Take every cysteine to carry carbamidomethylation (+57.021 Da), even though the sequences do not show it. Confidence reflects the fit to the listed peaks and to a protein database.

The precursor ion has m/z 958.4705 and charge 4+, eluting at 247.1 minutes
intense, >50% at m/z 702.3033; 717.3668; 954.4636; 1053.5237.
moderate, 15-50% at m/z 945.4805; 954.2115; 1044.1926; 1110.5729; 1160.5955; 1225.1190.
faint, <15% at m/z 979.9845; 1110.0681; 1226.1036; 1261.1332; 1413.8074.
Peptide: MMRPGEPPTKDAAETLFNNLFFSAERYDLSAVGR 60%
Precursor neutral mass: 3829.853 Da
Marked peaks: 702.3033 b6; 945.4805 y25³⁺; 954.2115 precursor-NH3⁴⁺; 954.4636 precursor-NH3⁴⁺ 13C; 979.9845 y17²⁺; 1053.5237 y18²⁺; 1110.0681 y19²⁺; 1110.5729 y19²⁺ 13C; 1160.5955 y20²⁺; 1225.1190 y21²⁺

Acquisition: Species sampled: Pseudomonas putida KT2440. Conditions of this sample: strain: PaW85 (KT2440 isogenic); material: whole cells; genotype: rluA deletion; medium: M9 glucose + casamino acids; time: mid-log phase. Cleavage enzyme: trypsin. Acquisition was done on LTQ Orbitrap XL.